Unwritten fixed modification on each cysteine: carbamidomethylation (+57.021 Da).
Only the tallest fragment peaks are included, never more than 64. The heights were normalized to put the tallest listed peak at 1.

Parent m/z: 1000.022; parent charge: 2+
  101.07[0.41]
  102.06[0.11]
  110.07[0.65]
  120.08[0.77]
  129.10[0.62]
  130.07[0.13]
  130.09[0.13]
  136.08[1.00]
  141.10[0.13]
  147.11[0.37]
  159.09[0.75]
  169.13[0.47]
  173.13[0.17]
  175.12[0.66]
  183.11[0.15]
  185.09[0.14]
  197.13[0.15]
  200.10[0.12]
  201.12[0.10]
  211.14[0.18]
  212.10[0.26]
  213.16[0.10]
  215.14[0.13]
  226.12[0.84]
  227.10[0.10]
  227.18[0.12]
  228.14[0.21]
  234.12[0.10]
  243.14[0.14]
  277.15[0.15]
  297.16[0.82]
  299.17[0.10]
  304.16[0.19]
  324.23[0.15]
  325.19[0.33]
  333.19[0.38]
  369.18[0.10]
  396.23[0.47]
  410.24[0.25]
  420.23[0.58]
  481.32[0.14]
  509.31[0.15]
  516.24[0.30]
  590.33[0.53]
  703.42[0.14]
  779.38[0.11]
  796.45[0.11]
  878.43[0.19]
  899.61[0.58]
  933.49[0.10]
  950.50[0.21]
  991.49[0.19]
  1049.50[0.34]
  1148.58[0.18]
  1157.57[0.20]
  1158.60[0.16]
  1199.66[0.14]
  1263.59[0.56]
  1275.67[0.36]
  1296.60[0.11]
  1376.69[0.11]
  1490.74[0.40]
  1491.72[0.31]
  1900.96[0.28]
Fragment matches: 147.11 y1 | 333.19 y2 | 420.23 y3 | 590.33 y5 | 703.42 y6 | 1049.50 y9 | 1148.58 y10 | 1263.59 y11 | 1376.69 y12 | 1490.74 y13 | 950.50 y17^2+ | 197.13 b2 | 325.19 b3 | 396.23 b4 | 509.31 b5 | 129.10 y1-H2O | 130.09 y1-NH3 | 933.49 b9-NH3 | 169.13 a2 | 481.32 a5 | 297.16 PQA internal | 299.17 ALN internal | 410.24 PQAL internal | 101.07 imm. Q | 159.09 imm. W
Best match: VPQALNLDVCDALGISWK
Certainty: very strong
Also possible: none
Elemental formula: C89H143N23O27S
Calculated mass: 1998.0244 Da
Bond coverage: 14 of 17
Protein: Flagellar attachment zone protein 1 conserved domain-containing protein (1F7.250, Q586D0)
Protein's organism: Trypanosoma brucei
Neutral mass: 1998.029 Da
Order taken from the database: C10-A12, G14-I15

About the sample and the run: The origin of the sample is Trypanosoma brucei. Sample details: material: cells; time: bloodstream form. For digestion, trypsin was used. Acquisition was done on Q Exactive. Multiply charged fragments may be listed at their singly charged m/z, since the data were charge-deconvoluted.